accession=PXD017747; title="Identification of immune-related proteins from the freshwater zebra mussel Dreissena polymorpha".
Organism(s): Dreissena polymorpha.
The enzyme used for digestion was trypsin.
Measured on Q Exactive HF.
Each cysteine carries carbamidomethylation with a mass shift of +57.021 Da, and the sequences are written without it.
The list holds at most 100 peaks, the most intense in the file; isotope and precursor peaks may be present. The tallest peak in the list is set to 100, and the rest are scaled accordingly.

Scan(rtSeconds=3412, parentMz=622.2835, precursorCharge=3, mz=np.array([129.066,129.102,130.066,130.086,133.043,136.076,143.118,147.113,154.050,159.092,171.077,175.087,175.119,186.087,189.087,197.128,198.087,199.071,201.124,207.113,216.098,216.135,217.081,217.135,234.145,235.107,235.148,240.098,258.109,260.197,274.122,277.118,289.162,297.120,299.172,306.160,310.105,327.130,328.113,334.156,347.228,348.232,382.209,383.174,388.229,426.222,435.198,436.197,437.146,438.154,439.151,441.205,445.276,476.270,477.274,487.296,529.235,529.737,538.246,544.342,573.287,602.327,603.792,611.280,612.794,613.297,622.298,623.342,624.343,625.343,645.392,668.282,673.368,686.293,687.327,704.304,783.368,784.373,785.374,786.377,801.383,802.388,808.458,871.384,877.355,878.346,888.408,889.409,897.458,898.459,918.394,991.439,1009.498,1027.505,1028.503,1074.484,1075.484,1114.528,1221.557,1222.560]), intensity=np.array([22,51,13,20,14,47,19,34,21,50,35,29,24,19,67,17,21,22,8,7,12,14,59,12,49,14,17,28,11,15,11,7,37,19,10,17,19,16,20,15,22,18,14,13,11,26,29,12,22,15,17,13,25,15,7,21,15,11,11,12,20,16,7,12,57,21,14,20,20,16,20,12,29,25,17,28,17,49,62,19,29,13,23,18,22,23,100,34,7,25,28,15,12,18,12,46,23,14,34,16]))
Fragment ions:
159.092  immonium W
175.119  y1
189.087  a2
199.071  b2-H2O
217.081  b2
289.162  y3
299.172  int. QGI
328.113  b3-H2O
426.222  y4
529.235  y9-NH3^2
529.737  y9-NH3^2+i
573.287  y5
611.280  y10^2
687.327  y6
801.383  y7
802.388  y7+i
871.384  y8-NH3
888.408  y8
889.409  y8+i
1074.484  y9
1075.484  y9+i
1221.557  y10
1222.560  y10+i
ID: SEEQGIFWSNNFHGGR 0.98
Chemical formula: C82H113N25O26
Error: -0.1 ppm
Share of listed intensity explained: 31%
Bond coverage: 10 of 15
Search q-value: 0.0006
Observed mass: 1863.829 Da
Order taken from the database: S1-E2, E3-I6